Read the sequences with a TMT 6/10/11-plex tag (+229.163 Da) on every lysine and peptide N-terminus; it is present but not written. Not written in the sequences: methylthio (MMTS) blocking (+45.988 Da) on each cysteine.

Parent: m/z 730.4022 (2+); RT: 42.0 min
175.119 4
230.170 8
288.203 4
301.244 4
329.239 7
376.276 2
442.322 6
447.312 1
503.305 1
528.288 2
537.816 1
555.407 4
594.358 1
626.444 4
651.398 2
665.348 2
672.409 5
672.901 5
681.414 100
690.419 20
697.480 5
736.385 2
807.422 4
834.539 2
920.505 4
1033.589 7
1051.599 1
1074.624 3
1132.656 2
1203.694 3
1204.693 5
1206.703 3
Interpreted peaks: y1 (175.119), y2 (288.203), b1 (329.239), b2 (442.322), b3 (555.407), b4 (626.444), b5 (697.480), b6 (834.539), b8(2+) (503.305), y5-98 (528.288), y6-98 (665.348), y7-98 (736.385), y8-98 (807.422), y9-98 (920.505), y10-98 (1033.589), b9-98 (1074.624), b9-98(2+) (537.816), b10-98(2+) (594.358), a1 (301.244), precursor-98(2+) (681.414), tag ion (230.170)
Candidates: {"VLIAAHGNS(ph)LR": "99%"}
Modifications: phosphorylation on S9; Formula: C58[13C]4H108N18[15N]O19P; Mass error: -0.9 ppm; Intensity explained: 79%; Cleavages seen: 9 of 10; Order not shown by the fragments: G7-N8

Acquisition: The specimen is from Mus musculus. Conditions of this sample: strain: C57BL/6J; material: quadriceps muscle; extract: TiO2 phosphopeptide enrichment (acetyl-lysine flow-through); sex: female; mixed groups: young, aged, aged + Corylin, pooled reference. Protease: trypsin. Spectra were acquired on Orbitrap Fusion Lumos.